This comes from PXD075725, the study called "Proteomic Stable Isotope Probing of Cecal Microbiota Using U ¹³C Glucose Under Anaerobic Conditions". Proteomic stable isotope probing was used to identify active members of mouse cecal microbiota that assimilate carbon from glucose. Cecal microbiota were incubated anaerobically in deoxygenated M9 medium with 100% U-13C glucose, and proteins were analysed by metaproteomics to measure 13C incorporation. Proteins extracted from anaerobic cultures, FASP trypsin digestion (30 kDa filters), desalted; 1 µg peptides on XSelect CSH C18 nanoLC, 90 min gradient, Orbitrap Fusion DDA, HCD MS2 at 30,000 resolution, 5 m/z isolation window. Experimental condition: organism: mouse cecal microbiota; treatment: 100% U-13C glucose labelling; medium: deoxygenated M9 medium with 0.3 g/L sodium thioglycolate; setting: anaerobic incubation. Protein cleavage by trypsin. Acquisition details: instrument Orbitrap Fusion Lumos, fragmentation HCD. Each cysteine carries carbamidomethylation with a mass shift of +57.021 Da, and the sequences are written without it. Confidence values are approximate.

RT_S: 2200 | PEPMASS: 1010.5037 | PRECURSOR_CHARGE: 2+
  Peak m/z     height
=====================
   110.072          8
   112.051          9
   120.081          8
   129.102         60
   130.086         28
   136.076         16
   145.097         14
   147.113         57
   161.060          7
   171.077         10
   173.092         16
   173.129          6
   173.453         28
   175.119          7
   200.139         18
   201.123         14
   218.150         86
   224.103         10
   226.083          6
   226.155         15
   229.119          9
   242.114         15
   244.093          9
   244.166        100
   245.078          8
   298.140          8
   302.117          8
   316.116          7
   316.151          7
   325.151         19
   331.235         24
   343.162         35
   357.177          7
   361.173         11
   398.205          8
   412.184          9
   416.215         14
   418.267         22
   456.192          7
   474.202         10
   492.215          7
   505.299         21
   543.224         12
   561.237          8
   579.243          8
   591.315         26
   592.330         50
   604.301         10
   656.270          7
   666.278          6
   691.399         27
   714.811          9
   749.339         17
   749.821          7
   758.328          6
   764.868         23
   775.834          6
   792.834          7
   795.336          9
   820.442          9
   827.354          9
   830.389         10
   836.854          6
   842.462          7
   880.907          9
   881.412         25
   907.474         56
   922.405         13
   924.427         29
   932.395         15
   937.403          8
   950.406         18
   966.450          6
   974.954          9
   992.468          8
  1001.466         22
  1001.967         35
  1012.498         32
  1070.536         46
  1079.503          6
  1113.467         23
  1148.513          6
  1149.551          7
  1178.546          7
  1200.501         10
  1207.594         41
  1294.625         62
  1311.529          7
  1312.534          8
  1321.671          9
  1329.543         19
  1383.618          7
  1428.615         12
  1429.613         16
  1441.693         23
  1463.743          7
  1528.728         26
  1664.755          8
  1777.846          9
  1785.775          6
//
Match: LDEAQAAGADHVGGEELIPK
Assignment confidence: highly likely
Molecular formula: C86H138N24O32; Calculated mass: 2018.9909 Da; Mass error: +1.0 ppm; Share of listed intensity explained: 19%; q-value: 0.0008; Observed mass: 2018.993 Da; Residues whose order the peaks leave open: L1-D2, E3-Q5, G8-V12, G13-E16
Explained peaks:
ion	m/z
y1	147.113
y2	244.166
y8	842.462
y13	1321.671
y15	1463.743
b2	229.119
b12	1178.546
b16 2+	775.834
y1-H2O	129.102
y1-NH3	130.086
y2-H2O	226.155
a2	201.123
imm. H	110.072
Likely also present: ATSTMSFSHYSEVSSSIAK (2+, m/z 1010.47): b2 173.092, y2 218.150, y3 331.235, b4 361.173, y4 418.267, b5 492.215, y5 505.299, b6 579.243, y6 592.330, y7 691.399, y8 820.442, y9 907.474, b9 950.406, y10 1070.536, b10 1113.467, b11 1200.501, y11 1207.594, y12 1294.625, b12 1329.543, b13 1428.615, y13 1441.693, y14 1528.728